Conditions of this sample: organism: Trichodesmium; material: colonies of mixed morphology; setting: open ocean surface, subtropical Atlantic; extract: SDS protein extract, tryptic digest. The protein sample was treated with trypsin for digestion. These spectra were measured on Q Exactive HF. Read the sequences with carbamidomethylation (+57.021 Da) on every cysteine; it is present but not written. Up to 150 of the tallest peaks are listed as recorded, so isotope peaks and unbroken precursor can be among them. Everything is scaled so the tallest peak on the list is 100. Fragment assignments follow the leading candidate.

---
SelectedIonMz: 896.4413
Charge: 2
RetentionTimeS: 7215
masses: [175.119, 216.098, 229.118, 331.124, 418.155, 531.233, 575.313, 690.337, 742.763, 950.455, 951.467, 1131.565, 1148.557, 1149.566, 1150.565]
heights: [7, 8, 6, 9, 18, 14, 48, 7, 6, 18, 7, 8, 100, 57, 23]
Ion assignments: 175.119 (y1 +R) | 575.313 (y5) | 690.337 (y6 +N[+0.9840]) | 950.455 (y8 +PY) | 1148.557 (y10 +PT) | 216.098 (internal SQ) | 229.118 (internal DI) | 331.124 (internal SQD) | 418.155 (internal SSQD) | 1149.566 (y10 isotope) | 1150.565 (y10 2nd isotope)
Candidates:
#1 LSSQDIPTPYN[+0.9840]GTLER (90%)
Mods: deamidation on N11 | Calculated monoisotopic mass: 1790.8687 Da | Precursor mass error: -0.3 ppm | Intensity explained: 89% | Observed mass: 1790.868 Da